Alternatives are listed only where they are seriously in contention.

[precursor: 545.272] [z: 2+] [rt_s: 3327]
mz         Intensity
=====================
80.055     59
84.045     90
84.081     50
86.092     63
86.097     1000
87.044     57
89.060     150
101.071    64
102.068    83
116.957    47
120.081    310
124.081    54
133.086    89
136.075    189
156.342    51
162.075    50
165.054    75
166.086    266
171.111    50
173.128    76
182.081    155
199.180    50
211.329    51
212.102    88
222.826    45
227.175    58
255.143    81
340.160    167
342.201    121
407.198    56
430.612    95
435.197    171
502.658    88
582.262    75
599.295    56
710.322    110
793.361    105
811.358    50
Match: [Gln->pyro-Glu]-QSVHFQTIF
Probability correct: 99%
Mods: cyclisation to pyroglutamate on the N-terminus
Molecular formula: C52H72N12O14
Intensity explained: 50%
Measured neutral mass: 1088.529 Da
Order taken from the database: Q1-H4
Peak annotations: 166.09 [y1] | 435.20 [b4] | 582.26 [b5] | 710.32 [b6] | 811.36 [b7] | 793.36 [b7-H2O] | 84.05 [a1] | 86.10 [imm(L/I)] | 101.07 [imm(Q)] | 120.08 [imm(F)]

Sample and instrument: Sample organism: Homo sapiens. Sample details: material: kidney tumour tissue; clinical group: renal cell carcinoma; extract: HLA class I immunopeptides (W6/32 immunoprecipitation); fraction: 6. No protease was added before measurement. Which instrument? Q Exactive HF.